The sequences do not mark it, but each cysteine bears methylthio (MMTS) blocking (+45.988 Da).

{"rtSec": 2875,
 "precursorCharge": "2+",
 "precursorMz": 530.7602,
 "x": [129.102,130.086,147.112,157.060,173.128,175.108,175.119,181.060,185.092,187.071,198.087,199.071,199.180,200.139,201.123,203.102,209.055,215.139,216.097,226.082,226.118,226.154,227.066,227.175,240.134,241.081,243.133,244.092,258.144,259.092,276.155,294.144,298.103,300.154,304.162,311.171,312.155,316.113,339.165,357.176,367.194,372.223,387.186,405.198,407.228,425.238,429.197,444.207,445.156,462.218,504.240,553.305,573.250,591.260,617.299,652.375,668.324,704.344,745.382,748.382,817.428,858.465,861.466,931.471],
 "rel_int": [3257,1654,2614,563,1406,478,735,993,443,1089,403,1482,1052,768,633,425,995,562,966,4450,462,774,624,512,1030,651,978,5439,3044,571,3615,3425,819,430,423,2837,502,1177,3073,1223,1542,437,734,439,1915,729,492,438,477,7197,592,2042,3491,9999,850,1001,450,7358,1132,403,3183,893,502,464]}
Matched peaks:
mz,ion
129.102,y1-18
130.086,y1-17
147.112,y1
187.071,EG internal
199.180,LL-28 internal
215.139,LE-28 internal
216.097,a2
226.082,b2-18
227.066,b2-17
227.175,LL internal
241.081,EE-18 internal
243.133,LE internal
244.092,b2
258.144,y2-18
259.092,EE internal
276.155,y2
298.103,EGE-18 internal
300.154,LEG internal
316.113,EGE internal
339.165,b3-18
357.176,b3
387.186,y3-18
405.198,y3
429.197,LEGE internal
444.207,y4-18
445.156,EGEE internal
462.218,y4
573.250,y5-18
591.260,y5
704.344,y6
817.428,y7
931.471,y8
Interpretation: ENLLEGEEK, probability 99%
Modifications: none | Formula: C44H73N11O19 | Monoisotopic mass: 1059.5084 Da | Intensity explained: 70% | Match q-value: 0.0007 | Precursor neutral mass: 1059.506 Da | Order not shown by the fragments: none

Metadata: In terms of species, the sample is from Marchantia polymorpha. Proteins were proteolysed with trypsin. Fragmentation by HCD; spectra measured on Orbitrap Exploris 480.